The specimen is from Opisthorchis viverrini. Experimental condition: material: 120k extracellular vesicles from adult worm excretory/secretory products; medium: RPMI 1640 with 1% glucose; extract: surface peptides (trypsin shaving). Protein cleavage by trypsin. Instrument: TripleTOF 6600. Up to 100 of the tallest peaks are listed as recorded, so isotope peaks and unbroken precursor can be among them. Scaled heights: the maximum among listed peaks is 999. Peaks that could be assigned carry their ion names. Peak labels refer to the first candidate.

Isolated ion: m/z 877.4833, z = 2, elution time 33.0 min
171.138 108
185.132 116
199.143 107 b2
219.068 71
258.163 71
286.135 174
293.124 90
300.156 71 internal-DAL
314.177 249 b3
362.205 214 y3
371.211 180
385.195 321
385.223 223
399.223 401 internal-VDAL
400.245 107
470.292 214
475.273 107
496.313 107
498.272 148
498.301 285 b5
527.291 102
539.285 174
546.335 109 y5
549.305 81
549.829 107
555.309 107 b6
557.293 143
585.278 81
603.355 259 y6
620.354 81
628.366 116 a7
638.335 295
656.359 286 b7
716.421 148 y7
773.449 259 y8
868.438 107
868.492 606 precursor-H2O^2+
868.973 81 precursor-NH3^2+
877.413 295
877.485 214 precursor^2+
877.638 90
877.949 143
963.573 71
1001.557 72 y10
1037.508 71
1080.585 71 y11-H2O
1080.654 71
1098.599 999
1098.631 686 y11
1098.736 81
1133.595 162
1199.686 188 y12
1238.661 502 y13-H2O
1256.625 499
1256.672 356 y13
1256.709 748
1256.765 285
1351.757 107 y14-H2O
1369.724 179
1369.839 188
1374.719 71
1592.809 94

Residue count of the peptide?
Residue count: 18.

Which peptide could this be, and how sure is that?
{"VVDALGTPIDGLGAINTK": "99%"}

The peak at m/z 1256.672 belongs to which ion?
m/z 1256.672 corresponds to y13, i.e. the last 13 residues (GTPIDGLGAINTK), charge 1+.

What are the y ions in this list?
y3, y5, y6, y7, y8, y10, y11, y12 and y13.

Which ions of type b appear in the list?
b2, b3, b5, b6 and b7.